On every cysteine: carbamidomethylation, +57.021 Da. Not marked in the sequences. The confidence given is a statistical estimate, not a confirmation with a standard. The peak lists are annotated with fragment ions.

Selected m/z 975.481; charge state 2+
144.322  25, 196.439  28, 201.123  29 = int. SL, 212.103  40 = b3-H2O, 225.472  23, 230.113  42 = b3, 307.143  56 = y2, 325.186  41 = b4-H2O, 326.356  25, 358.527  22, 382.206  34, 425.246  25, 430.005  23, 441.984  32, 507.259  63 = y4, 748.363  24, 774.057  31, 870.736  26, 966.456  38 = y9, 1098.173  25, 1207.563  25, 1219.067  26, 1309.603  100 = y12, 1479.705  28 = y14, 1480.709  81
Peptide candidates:
* AASLQGLSQQDTTAASLCK [0.90]
Backbone bonds with an ion: 6 of 18
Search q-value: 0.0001
Source protein: Chromosome 17 open reading frame 75 (C17orf75, A0A671X414)
Location: 219-237
Measured neutral mass: 1948.947 Da
Residues the ladder does not order: A1-S3, L4-Q5, G6-L7, S8-Q10, D11-A15, S16-L17, C18-K19

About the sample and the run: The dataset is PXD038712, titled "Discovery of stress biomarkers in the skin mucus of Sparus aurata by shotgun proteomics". Species: Sparus aurata. Sample conditions: material: skin mucus; treatment: hypoxia. For digestion, trypsin was used. Instrument for these spectra: Q Exactive.